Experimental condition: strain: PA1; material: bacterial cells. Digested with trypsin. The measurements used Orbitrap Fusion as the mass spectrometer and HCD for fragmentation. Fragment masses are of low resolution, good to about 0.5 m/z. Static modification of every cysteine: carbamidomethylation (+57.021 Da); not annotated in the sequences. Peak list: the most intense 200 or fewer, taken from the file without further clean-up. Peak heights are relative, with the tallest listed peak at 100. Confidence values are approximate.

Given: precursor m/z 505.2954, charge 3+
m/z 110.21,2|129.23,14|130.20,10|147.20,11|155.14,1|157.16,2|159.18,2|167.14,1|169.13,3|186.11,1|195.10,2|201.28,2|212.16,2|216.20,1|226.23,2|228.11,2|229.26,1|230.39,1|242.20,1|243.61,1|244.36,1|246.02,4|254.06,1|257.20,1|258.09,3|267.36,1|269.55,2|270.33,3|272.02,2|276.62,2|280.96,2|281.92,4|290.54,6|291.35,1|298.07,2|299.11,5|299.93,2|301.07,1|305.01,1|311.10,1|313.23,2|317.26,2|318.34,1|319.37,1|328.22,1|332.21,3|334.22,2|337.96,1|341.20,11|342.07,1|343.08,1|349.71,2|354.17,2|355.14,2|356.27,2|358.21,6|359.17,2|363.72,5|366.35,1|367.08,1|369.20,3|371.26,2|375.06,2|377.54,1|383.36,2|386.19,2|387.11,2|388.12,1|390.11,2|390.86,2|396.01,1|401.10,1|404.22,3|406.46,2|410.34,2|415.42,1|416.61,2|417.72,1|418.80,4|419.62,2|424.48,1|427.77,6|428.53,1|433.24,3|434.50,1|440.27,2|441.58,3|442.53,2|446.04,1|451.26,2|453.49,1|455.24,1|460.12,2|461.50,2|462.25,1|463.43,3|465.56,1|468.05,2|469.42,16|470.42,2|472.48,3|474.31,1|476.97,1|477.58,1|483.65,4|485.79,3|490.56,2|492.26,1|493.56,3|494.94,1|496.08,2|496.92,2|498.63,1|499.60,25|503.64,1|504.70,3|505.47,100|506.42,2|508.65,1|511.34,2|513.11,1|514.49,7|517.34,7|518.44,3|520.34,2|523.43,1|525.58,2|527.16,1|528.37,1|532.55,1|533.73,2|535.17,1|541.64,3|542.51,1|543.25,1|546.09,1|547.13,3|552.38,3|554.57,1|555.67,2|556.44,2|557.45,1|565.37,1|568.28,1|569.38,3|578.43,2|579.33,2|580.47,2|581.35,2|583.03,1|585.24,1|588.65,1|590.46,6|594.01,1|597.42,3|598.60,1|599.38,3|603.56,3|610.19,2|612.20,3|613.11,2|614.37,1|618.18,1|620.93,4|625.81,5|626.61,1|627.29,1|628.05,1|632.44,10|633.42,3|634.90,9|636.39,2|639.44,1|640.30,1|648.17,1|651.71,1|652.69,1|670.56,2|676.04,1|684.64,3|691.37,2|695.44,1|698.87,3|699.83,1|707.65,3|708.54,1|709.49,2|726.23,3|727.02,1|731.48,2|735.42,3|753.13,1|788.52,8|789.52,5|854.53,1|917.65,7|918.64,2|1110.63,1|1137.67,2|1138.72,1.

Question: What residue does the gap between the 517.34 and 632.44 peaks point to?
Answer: The gap is 115.10, which matches aspartate (D), residue mass 115.03.

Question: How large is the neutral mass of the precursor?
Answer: Neutral mass = 3 × (m/z − 1.00728) = 1512.864 Da.

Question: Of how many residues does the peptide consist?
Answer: The peptide has 14 residues.

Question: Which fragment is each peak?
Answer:
129.23 a1 or y1-H2O
147.20 y1
270.33 b2
317.26 y3
341.20 b3
383.36 b7-H2O 2+
404.22 y4
469.42 b4
470.42 b4 iso1
517.34 y5
518.44 y5 iso1
590.46 b11-H2O 2+
597.42 b5
598.60 b5 iso1
599.38 b11 2+
632.44 y6
633.42 y6 iso1
634.90 b12 2+
684.64 b13 2+
731.48 y7
788.52 y8
917.65 y9
918.64 y9 iso1
1110.63 b10

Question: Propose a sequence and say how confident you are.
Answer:
#1 RIAKQEGVDLSAVK: 99%

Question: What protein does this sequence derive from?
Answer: Acetyltransferase component of pyruvate dehydrogenase complex (pdhC, Q8KTE7), residues 153 to 166 (not unique: other genes encoding it, 2).